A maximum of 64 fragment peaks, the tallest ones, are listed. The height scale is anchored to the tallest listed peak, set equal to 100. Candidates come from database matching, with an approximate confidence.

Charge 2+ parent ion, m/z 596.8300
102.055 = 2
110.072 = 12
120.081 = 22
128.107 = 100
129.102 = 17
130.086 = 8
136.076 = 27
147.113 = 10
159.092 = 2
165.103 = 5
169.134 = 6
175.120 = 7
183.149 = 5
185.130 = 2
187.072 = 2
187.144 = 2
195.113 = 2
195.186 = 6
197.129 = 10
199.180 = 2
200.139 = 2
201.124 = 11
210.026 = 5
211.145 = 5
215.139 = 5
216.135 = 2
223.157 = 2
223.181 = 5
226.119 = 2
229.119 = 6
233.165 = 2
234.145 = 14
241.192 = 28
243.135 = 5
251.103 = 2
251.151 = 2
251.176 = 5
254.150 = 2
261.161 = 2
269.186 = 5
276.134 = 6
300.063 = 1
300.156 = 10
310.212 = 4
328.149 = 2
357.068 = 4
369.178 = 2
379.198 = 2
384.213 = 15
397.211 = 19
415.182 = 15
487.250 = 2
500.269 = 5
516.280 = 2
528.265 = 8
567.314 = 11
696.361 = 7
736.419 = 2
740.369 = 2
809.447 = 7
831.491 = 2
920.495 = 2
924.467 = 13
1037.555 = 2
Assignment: [Acetyl]-LLDIEGLYSK
Conf.: very likely
Mods: acetylation on the N-terminus | Calculated mass: 1191.6387 Da | Error: +5.6 ppm | Matched intensity: 69% | Backbone bonds with an ion: 8 of 9 | Protein's organism: Homo sapiens | Neutral mass: 1191.645 Da | Order not fixed by the main ion series: G6-L7
What each peak is:
m/z 128.107: a1
m/z 241.192: a2
m/z 136.076: imm. Y
m/z 397.211: y3
m/z 129.102: y1-18
m/z 384.213: b3
m/z 415.182: internal-DIEG
m/z 234.145: y2
m/z 924.467: y8
m/z 201.124: internal-LD-28
m/z 567.314: y5
m/z 147.113: y1
m/z 300.156: internal-IEG
m/z 130.086: y1-17
m/z 809.447: y7
m/z 696.361: y6
m/z 229.119: internal-LD
m/z 269.186: b2
m/z 243.135: internal-IE
m/z 215.139: internal-IE-28
m/z 251.176: b2-18
m/z 187.072: internal-EG
m/z 251.103: internal-YS
m/z 1037.555: y9
m/z 216.135: y2-18
m/z 102.055: imm. E
m/z 379.198: y3-18

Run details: Organism: Homo sapiens. Recorded for this sample: material: ejaculated spermatozoa. Digestion: trypsin. Fragmentation | HCD.